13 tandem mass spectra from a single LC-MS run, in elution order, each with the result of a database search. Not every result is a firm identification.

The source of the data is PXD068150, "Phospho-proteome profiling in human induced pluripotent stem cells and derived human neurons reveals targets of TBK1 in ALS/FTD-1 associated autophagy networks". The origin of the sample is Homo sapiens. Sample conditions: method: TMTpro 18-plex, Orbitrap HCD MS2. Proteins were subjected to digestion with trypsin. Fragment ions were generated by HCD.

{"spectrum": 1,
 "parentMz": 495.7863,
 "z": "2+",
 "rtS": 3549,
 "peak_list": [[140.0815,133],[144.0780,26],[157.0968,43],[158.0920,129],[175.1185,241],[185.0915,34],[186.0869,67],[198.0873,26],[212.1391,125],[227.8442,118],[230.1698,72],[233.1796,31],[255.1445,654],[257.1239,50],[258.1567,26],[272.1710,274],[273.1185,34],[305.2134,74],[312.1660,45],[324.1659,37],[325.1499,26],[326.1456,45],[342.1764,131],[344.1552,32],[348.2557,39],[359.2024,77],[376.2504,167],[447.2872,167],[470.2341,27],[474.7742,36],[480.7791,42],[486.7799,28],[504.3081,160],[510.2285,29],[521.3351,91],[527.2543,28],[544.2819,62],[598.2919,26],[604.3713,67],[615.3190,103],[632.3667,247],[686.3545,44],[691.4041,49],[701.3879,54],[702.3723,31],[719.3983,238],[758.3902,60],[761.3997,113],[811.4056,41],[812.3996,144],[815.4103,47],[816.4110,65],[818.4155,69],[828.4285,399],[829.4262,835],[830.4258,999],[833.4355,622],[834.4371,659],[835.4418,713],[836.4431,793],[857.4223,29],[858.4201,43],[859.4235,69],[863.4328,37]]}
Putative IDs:
  (+304.21)-AAGQSPR: firm, 99%
Bond coverage: 6 of 6 | Order not shown by the fragments: none
Ions assigned: 255.14 (y(2)-NH3+), 272.17 (y(2)+), 632.37 (b(4)+), 175.12 (y(1)+), 719.40 (b(5)+), 447.29 (b(2)+), 376.25 (b(1)+), 504.31 (b(3)+), 342.18 (y(3)-NH3+), 158.09 (y(1)-NH3+), 615.32 (y(6)+), 359.20 (y(3)+), 305.21 (intact tag), 604.37 (a(4)+), 544.28 (y(5)+), 701.39 (b(5)-H2O+), 257.12 (internal-AGQ), 691.40 (a(5)+), 348.26 (a(1)+), 273.12 (internal-GQS), 344.16 (internal-AGQS), 702.37 (b(5)-NH3+), 527.25 (y(5)-NH3+), 486.78 (prec-H2O++), 470.23 (y(4)-NH3+), 598.29 (y(6)-NH3+)

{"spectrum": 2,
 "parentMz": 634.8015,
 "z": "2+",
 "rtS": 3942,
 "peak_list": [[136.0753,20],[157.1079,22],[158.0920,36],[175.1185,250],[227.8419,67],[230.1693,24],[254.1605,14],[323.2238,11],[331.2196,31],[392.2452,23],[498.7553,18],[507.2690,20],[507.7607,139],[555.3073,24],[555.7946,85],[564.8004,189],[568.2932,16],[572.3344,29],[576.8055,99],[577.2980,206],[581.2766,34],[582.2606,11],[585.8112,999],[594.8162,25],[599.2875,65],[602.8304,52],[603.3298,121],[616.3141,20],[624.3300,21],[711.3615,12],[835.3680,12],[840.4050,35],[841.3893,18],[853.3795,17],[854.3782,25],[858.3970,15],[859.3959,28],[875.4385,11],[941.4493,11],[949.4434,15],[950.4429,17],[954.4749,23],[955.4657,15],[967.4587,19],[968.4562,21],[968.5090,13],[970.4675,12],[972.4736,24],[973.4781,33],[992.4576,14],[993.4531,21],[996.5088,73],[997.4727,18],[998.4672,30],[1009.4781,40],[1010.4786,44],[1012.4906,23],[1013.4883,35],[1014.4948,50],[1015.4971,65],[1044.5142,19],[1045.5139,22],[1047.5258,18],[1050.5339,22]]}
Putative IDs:
  (+304.21)-SYS(+79.97)SERR: tentative, 55%
  (+304.21)-SYSS(+79.97)ERR: tentative, 45%
Positional isomers that this scan does not fully resolve.
Ions assigned for the leading candidate: 585.81 (prec-H3PO4++), 175.12 (y(1)+), 996.51 (b(6)-H3PO4+), 158.09 (y(1)-NH3+), 840.41 (b(5)-H3PO4+), 331.22 (y(2)+), 555.31 (b(2)+), 392.25 (b(1)+), 157.11 (y(1)-H2O+), 624.33 (b(3)-H3PO4+), 136.08 (imm. Y), 616.31 (y(5)-H3PO4+), 498.76 (b(6)-H3PO4++), 711.36 (b(4)-H3PO4+)

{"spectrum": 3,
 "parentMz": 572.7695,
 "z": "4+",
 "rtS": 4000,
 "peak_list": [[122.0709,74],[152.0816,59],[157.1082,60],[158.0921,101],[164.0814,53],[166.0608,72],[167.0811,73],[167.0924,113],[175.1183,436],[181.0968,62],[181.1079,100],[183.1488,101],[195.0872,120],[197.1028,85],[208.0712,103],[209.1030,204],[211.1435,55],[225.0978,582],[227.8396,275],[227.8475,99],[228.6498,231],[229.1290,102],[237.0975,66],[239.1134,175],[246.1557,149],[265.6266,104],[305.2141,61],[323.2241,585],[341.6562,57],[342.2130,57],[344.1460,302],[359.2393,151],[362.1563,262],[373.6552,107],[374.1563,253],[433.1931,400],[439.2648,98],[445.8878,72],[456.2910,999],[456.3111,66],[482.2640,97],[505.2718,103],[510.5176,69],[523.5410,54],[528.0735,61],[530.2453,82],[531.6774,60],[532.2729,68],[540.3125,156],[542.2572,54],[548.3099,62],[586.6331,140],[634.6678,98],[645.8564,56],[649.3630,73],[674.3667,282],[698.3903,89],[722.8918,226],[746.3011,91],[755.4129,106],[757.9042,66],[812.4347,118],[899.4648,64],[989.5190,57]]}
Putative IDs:
  (+304.21)-S(+79.97)HHAPM(+15.99)SPGSSGGGGQPLAR: tentative, 55%
  (+304.21)-SHHAPM(+15.99)S(+79.97)PGSSGGGGQPLAR: speculative, 25%
  (+304.21)-SHHAPM(+15.99)SPGS(+79.97)SGGGGQPLAR: speculative, 5%
Positional isomers that this scan does not fully resolve.
Ions assigned for the leading candidate: 456.29 (y(4)+), 175.12 (y(1)+), 228.65 (y(4)++), 359.24 (y(3)+), 246.16 (y(2)+), 812.43 (y(9)+), 755.41 (y(8)+), 229.13 (y(2)-NH3+), 158.09 (y(1)-NH3+), 439.26 (y(4)-NH3+), 698.39 (y(7)+), 899.46 (y(10)+), 305.21 (intact tag), 157.11 (y(1)-H2O+), 342.21 (y(3)-NH3+)

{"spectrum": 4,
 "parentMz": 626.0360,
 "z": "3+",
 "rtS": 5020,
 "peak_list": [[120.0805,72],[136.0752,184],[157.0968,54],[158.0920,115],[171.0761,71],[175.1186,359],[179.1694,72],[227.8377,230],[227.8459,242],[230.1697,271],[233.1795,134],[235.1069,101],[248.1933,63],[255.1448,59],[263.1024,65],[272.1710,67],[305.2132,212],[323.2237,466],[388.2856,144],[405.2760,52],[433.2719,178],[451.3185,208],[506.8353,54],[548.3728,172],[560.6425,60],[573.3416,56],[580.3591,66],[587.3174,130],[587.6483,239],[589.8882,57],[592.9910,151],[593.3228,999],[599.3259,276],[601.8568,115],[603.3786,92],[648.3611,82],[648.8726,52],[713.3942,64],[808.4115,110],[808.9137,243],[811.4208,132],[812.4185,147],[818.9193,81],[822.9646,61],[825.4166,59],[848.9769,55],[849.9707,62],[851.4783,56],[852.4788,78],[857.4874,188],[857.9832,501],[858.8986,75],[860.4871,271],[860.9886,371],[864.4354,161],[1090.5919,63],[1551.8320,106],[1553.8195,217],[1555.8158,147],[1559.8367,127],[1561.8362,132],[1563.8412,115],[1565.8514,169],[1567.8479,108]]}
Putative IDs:
  (+304.21)-QTNTDK(+304.21)EK(+304.21): good, 90%
Bond coverage: 5 of 7 | Order not shown by the fragments: T2-N3, T4-D5
Ions assigned: 305.21 (intact tag), 451.32 (y(1)+), 433.27 (b(1)+), 864.44 (b(5)+), 648.36 (b(3)+), 580.36 (y(2)+), 713.39 (b(7)++), 506.84 (y(3)++), 648.87 (b(6)++), 405.28 (a(1)+)

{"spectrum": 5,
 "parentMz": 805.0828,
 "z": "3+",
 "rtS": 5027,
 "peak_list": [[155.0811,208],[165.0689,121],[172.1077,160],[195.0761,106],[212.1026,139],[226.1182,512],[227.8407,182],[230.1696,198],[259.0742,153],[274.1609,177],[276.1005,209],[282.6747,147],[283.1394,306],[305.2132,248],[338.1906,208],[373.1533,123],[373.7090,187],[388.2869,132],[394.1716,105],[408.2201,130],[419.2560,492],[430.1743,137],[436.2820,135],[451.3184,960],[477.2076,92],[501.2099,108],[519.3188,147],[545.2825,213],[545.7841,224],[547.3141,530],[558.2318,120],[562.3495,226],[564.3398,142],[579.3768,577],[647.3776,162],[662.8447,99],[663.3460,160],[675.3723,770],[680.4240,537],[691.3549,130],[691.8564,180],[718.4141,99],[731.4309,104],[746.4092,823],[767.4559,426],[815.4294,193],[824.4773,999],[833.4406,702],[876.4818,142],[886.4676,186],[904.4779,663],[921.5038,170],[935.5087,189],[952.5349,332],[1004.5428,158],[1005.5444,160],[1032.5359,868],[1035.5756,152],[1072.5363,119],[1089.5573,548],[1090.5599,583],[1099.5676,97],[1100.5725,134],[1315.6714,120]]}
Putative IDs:
  (+304.21)-NQQASAQGPQM(+15.99)QGSTQK(+304.21): firm, 99%
Bond coverage: 15 of 16 | Order not shown by the fragments: P9-Q10
Ions assigned: 824.48 (y(5)+), 451.32 (y(1)+), 1032.54 (b(7)+), 746.41 (b(4)+), 675.37 (b(3)+), 833.44 (b(5)+), 904.48 (b(6)+), 1090.56 (b(8)+ iso1), 579.38 (y(2)+), 1089.56 (b(8)+), 680.42 (y(3)+), 547.31 (b(2)+), 226.12 (internal-PQ), 419.26 (b(1)+), 767.46 (y(4)+), 952.53 (y(6)+), 283.14 (internal-QGP), 305.21 (intact tag), 562.35 (y(2)-NH3+), 276.10 (internal-QM(+15.99)), 155.08 (internal-GP), 815.43 (b(5)-H2O+), 935.51 (y(6)-NH3+), 886.47 (b(6)-H2O+), 691.86 (y(10)++ iso1), 647.38 (a(3)+), 663.35 (y(9)++ iso1), 1005.54 (a(7)+ iso1), 1004.54 (a(7)+), 1035.58 (y(7)-CH4SO+), 519.32 (a(2)+), 876.48 (a(6)+), 430.17 (internal-GPQM(+15.99)), 691.35 (y(10)++), 373.15 (internal-PQM(+15.99)), 558.23 (internal-PQM(+15.99)QG), 1072.54 (b(8)-NH3+), 501.21 (internal-PQM(+15.99)Q), 662.84 (y(9)++), 718.41 (a(4)+), 1099.57 (y(7)+)

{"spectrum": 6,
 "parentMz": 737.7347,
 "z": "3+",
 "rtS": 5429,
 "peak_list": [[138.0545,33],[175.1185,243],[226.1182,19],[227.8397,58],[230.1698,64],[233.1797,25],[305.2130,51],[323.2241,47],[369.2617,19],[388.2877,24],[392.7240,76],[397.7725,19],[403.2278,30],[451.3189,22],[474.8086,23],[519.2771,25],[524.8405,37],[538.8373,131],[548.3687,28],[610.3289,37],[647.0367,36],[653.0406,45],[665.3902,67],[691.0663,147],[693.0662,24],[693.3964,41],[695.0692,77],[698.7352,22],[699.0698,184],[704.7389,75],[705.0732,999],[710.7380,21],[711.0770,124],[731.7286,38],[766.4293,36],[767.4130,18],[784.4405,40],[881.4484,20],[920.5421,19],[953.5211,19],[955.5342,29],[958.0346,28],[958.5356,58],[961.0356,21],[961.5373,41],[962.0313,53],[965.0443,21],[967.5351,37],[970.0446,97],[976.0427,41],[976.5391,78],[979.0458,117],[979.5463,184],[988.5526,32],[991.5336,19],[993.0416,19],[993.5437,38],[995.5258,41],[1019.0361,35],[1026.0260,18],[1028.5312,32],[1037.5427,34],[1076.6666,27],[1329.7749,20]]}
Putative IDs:
  (+304.21)-K(+304.21)GPGQPSS(+79.97)PQRLDR: good, 90%
  (+304.21)-K(+304.21)GPGQPS(+79.97)SPQRLDR: speculative, 10%
Positional isomers that this scan does not fully resolve.
Bond coverage: 7 of 13 | Order not shown by the fragments: P3-G4, P6-S8, P9-R11, L12-D13
Ions assigned for the leading candidate: 705.07 (prec-H3PO4+++), 175.12 (y(1)+), 538.84 (b(5)++), 970.04 (b(13)-H3PO4++), 392.72 (y(6)++), 665.39 (b(8)-H3PO4++), 305.21 (intact tag), 784.44 (y(6)+), 731.73 (prec-H2O+++), 610.33 (internal-PQRLD), 766.43 (y(6)-H2O+), 1019.04 (b(13)++), 1037.54 (y(9)-H3PO4+), 403.23 (y(3)+), 1076.67 (b(5)+), 519.28 (y(9)-H3PO4++), 474.81 (b(4)++), 1329.77 (b(8)-H3PO4+), 226.12 (internal-QP), 369.26 (b(1)++), 397.77 (b(2)++), 767.41 (y(6)-NH3+)

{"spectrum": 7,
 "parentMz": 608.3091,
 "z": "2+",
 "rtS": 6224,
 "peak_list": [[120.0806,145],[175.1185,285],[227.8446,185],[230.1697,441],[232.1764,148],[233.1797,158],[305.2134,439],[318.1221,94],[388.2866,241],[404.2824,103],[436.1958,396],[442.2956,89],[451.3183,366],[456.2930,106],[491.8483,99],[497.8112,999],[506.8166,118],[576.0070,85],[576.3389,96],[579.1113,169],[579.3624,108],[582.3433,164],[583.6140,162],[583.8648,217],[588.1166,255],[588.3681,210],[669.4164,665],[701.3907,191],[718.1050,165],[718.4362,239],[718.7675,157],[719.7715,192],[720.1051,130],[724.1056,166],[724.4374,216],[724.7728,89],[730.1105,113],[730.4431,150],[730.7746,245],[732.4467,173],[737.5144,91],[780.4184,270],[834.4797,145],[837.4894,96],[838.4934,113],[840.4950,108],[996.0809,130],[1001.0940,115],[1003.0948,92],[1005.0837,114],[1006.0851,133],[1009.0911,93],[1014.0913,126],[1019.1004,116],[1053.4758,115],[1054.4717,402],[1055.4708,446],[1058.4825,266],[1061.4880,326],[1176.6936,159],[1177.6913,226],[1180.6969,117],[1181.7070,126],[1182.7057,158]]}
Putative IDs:
  (+304.21)-VFNDTC(+57.02)R: good, 85%
Bond coverage: 3 of 6 | Order not shown by the fragments: F2-D4, T5-C6
Ions assigned: 305.21 (intact tag), 436.20 (y(3)+), 175.12 (y(1)+), 780.42 (b(4)+), 120.08 (imm. F), 404.28 (b(1)+), 318.12 (y(2)-NH3+)

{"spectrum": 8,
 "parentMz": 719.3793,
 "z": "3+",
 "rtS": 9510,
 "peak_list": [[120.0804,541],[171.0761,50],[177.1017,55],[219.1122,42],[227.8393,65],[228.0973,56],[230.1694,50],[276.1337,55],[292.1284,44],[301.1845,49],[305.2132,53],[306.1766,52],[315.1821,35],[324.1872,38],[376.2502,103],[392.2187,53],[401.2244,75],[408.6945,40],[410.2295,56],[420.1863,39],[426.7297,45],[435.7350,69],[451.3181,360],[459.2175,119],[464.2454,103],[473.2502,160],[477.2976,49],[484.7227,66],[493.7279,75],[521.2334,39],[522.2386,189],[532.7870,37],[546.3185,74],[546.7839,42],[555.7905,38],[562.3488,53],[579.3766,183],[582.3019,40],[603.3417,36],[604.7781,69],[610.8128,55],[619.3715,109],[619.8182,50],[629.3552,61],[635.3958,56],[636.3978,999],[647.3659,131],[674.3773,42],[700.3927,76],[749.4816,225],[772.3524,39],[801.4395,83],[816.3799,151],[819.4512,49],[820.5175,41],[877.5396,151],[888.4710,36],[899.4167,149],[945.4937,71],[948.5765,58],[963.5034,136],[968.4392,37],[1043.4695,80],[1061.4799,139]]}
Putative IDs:
  (+304.21)-ATS(+79.97)TATSGFAGAIGQK(+304.21): good, 85%
  (+304.21)-ATST(+79.97)ATSGFAGAIGQK(+304.21): speculative, 10%
Positional isomers that this scan does not fully resolve.
Bond coverage: 11 of 15 | Order not shown by the fragments: S3-A5, T6-G8
Ions assigned for the leading candidate: 636.40 (y(3)+), 120.08 (imm. F), 451.32 (y(1)+), 749.48 (y(4)+), 579.38 (y(2)+), 877.54 (y(6)+), 816.38 (b(5)+), 899.42 (b(6)-H2O+), 1061.48 (b(8)+), 963.50 (b(8)-H3PO4+), 647.37 (b(4)-H3PO4+), 619.37 (y(3)-NH3+), 376.25 (b(1)+), 1043.47 (b(8)-H2O+), 546.32 (b(3)-H3PO4+), 948.58 (y(7)+), 276.13 (internal-GFA), 562.35 (y(2)-NH3+), 305.21 (intact tag), 819.45 (b(6)-H3PO4+), 477.30 (b(2)+), 292.13 (internal-SGF), 219.11 (internal-FA), 820.52 (y(5)+)

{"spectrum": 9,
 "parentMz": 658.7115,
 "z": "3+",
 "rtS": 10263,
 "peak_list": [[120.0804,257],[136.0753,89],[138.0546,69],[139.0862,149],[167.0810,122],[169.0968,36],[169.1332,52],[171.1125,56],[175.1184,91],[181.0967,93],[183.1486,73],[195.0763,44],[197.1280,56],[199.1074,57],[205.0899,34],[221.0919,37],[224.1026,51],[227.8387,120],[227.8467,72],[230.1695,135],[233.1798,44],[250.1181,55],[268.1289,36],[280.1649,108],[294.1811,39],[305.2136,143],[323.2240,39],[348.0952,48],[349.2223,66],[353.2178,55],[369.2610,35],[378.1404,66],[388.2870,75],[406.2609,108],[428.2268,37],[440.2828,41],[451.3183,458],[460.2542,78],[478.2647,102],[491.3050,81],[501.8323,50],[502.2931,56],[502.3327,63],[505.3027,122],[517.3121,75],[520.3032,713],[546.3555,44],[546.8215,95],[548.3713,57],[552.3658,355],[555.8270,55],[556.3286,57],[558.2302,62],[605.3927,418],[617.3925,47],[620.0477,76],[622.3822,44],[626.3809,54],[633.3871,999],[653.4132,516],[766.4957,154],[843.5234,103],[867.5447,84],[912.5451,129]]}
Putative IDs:
  (+304.21)-TNIPLS(+79.97)PTLTTK(+304.21): firm, 99%
Bond coverage: 9 of 11 | Order not shown by the fragments: P4-L5, S6-P7
Ions assigned: 633.39 (b(3)+), 520.30 (b(2)+), 653.41 (y(3)+), 451.32 (y(1)+), 605.39 (a(3)+), 552.37 (y(2)+), 766.50 (y(4)+), 305.21 (intact tag), 912.55 (b(6)-H3PO4+), 406.26 (b(1)+), 843.52 (b(5)+), 181.10 (internal-PT-H2O), 867.54 (y(5)+), 517.31 (y(7)-H3PO4++), 378.14 (internal-PLS(+79.97)), 199.11 (internal-PT), 171.11 (internal-PT-CO), 502.29 (b(2)-H2O+), 622.38 (y(9)-H3PO4++)

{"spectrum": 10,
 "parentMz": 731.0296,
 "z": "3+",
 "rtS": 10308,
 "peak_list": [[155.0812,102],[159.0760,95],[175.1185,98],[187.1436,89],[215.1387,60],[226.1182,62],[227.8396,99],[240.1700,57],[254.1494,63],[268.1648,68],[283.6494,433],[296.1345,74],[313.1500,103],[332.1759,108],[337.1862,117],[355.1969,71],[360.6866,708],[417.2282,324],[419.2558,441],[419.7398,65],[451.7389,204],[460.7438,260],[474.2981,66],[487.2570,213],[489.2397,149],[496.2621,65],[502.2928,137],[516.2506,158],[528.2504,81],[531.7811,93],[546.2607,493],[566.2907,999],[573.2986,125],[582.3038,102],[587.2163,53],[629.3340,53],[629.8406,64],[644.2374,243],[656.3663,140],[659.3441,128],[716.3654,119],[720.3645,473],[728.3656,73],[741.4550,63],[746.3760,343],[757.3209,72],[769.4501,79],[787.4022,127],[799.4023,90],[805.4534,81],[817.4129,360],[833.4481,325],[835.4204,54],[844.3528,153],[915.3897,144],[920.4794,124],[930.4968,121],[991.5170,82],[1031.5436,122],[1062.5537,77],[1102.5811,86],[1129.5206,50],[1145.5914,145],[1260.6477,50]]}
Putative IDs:
  (+304.21)-NM(+15.99)PGLSAATLASLGGTS(+79.97)SR: tentative, 45%
  (+304.21)-NM(+15.99)PGLSAATLASLGGTSS(+79.97)R: tentative, 40%
  (+304.21)-NM(+15.99)PGLSAATLASLGGT(+79.97)SSR: speculative, 10%
Positional isomers that this scan does not fully resolve.
Ions assigned for the leading candidate: 566.29 (b(2)+), 546.26 (y(6)-H3PO4+), 720.36 (b(4)+), 419.26 (b(1)+), 817.41 (y(9)-H3PO4+), 746.38 (y(8)-H3PO4+), 833.45 (b(5)+), 644.24 (y(6)+), 844.35 (y(8)+), 489.24 (y(5)-H3PO4+), 1145.59 (b(9)-H2O+), 915.39 (y(9)+), 656.37 (b(4)-CH4SO+), 502.29 (b(2)-CH4SO+), 659.34 (y(7)-H3PO4+), 920.48 (b(6)+), 1031.54 (y(11)-H3PO4+), 930.50 (y(10)-H3PO4+), 155.08 (internal-PG), 175.12 (y(1)+), 159.08 (internal-SA), 187.14 (internal-TL-CO), 1102.58 (y(12)-H3PO4+), 991.52 (b(7)+), 805.45 (a(5)+), 769.45 (b(5)-CH4SO+), 1062.55 (b(8)+), 757.32 (y(7)+), 355.20 (internal-PGLS), 268.16 (internal-PGL), 215.14 (internal-TL), 587.22 (y(5)+), 1260.65 (y(14)-H3PO4+), 1129.52 (y(11)+)

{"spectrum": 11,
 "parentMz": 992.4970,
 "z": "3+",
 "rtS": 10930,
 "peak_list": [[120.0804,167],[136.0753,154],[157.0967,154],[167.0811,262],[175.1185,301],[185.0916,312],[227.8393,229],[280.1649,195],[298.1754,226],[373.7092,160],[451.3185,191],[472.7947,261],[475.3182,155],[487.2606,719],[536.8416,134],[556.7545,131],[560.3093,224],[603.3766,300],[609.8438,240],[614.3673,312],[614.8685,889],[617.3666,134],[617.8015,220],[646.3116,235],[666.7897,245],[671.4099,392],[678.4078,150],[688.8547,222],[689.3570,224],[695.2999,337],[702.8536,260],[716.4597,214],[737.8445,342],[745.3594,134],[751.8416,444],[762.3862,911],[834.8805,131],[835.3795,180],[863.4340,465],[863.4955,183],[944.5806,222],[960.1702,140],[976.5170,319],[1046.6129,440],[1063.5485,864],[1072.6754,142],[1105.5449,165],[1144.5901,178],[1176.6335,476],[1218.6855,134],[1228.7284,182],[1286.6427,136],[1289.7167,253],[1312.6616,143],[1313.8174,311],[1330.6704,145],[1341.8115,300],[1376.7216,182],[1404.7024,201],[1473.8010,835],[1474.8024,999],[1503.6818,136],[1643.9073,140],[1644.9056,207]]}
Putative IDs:
  (+304.21)-RSS(+79.97)EASQSDGLPSLLSLTPAQQYR: tentative, 60%
  (+304.21)-RS(+79.97)SEASQSDGLPSLLSLTPAQQYR: speculative, 30%
  (+304.21)-RSSEAS(+79.97)QSDGLPSLLSLTPAQQYR: speculative, 5%
Positional isomers that this scan does not fully resolve.
Ions assigned for the leading candidate: 1474.80 (y(13)+ iso1), 762.39 (y(6)+), 1063.55 (y(9)+), 1473.80 (y(13)+), 1176.63 (y(10)+), 863.43 (y(7)+), 751.84 (b(11)++), 695.30 (b(10)++), 976.52 (y(8)+), 185.09 (internal-PS), 175.12 (y(1)+), 167.08 (internal-PS-H2O), 702.85 (b(11)-H3PO4++), 1289.72 (y(11)+), 666.79 (b(9)++), 646.31 (b(10)-H3PO4++), 298.18 (internal-LPS), 617.80 (b(9)-H3PO4++), 1644.91 (y(15)+ iso1), 1404.70 (b(11)-H3PO4+), 280.16 (internal-LPS-H2O), 835.38 (b(13)-H2O++ iso1), 373.71 (b(4)-H3PO4++), 157.10 (internal-PS-CO), 136.08 (imm. Y), 1643.91 (y(15)+), 745.36 (y(6)-NH3+), 617.37 (b(3)-H3PO4+), 834.88 (b(13)-H2O++), 556.75 (b(7)-H2O++)

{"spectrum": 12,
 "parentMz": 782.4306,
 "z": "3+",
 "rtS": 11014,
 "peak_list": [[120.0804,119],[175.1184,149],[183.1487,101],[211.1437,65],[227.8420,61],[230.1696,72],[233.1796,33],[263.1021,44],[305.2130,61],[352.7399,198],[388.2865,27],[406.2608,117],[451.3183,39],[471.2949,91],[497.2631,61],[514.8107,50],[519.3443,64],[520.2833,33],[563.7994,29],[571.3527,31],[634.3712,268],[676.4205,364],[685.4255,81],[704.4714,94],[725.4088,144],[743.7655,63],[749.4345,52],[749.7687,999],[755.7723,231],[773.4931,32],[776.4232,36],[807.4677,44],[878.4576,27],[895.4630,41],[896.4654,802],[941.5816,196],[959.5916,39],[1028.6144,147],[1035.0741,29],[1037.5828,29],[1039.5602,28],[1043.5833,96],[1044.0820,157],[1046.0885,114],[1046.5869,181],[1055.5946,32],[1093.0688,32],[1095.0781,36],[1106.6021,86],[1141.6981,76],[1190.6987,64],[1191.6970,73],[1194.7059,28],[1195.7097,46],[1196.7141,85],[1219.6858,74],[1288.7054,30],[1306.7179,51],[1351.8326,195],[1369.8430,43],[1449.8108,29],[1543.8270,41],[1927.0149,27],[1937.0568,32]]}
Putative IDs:
  (+304.21)-TLDFDPLLSPAS(+79.97)PK(+304.21)R: firm, 99%
Bond coverage: 9 of 14 | Order not shown by the fragments: F4-D5, P6-L7, P10-S12, P13-K14
Ions assigned: 749.77 (prec-H3PO4+++), 896.47 (b(5)+), 676.42 (y(10)-H3PO4++), 634.37 (b(3)+), 352.74 (y(3)++), 941.58 (y(6)-H3PO4+), 1351.83 (y(10)-H3PO4+), 175.12 (y(1)+), 1028.61 (y(7)-H3PO4+), 725.41 (y(10)++), 120.08 (imm. F), 406.26 (b(1)+), 183.15 (internal-PL-CO), 704.47 (y(3)+), 471.29 (y(6)-H3PO4++), 1106.60 (b(7)+), 1141.70 (y(8)-H3PO4+), 1219.69 (b(8)+), 1191.70 (a(8)+), 211.14 (internal-PL), 519.34 (b(2)+), 305.21 (intact tag), 1306.72 (b(9)+), 514.81 (y(7)-H3PO4++), 807.47 (y(12)-H3PO4++), 263.10 (internal-DF), 1543.83 (b(12)-H3PO4+), 776.42 (prec-H2O+++), 520.28 (y(6)++), 773.49 (y(4)-H3PO4+), 571.35 (y(8)-H3PO4++), 1288.71 (b(9)-H2O+), 1449.81 (y(10)+), 563.80 (y(7)++), 1039.56 (y(6)+), 878.46 (b(5)-H2O+)

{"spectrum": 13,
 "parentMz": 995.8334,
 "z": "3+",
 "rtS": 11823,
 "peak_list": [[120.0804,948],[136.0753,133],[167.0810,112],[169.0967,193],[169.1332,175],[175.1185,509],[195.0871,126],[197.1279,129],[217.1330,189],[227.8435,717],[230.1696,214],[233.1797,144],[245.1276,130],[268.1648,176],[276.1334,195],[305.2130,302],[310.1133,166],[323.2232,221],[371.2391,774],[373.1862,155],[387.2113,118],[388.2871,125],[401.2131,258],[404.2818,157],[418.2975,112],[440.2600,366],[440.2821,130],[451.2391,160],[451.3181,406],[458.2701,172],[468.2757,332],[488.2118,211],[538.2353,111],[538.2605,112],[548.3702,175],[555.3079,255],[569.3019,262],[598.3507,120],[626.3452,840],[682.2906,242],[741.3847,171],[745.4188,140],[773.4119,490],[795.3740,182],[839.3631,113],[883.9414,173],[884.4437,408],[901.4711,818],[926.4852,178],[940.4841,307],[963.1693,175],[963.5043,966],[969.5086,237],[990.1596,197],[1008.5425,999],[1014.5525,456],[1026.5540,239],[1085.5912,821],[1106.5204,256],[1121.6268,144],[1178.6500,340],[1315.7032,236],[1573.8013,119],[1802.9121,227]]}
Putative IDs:
  (+304.21)-YSAFQLAPFQDHGLPAVSVDS(+79.97)PVR: good, 95%
Bond coverage: 13 of 23 | Order not shown by the fragments: P8-G13, P15-V17, S18-D20, P22-V23
Ions assigned: 1008.54 (y(10)-H3PO4+), 120.08 (imm. F), 626.35 (b(3)+), 1085.59 (b(7)+), 901.47 (b(5)+), 371.24 (y(3)+), 175.12 (y(1)+), 773.41 (b(4)+), 1014.55 (b(6)+), 884.44 (b(5)-NH3+), 440.26 (y(4)-H3PO4+), 1178.65 (y(12)-H3PO4+), 468.28 (b(1)+), 940.48 (b(14)++), 305.21 (intact tag), 1106.52 (y(10)+), 555.31 (b(2)+), 682.29 (internal-PFQDHG), 1315.70 (y(13)-H3PO4+), 1802.91 (y(17)-H3PO4+), 488.21 (internal-PFQD), 990.16 (prec-NH3+++), 276.13 (internal-FQ), 169.10 (internal-AP), 217.13 (internal-PF-CO), 268.16 (internal-GLP), 169.13 (internal-PV-CO), 963.17 (prec-H3PO4+++), 883.94 (b(13)++), 741.38 (y(7)-H3PO4+), 310.11 (internal-DHG), 373.19 (internal-PFQ), 1121.63 (y(11)-H3PO4+), 745.42 (a(4)+), 136.08 (imm. Y), 440.28 (a(1)+), 245.13 (internal-PF), 197.13 (internal-PV), 195.09 (internal-HG), 598.35 (a(3)+), 839.36 (y(7)+), 538.24 (y(4)+)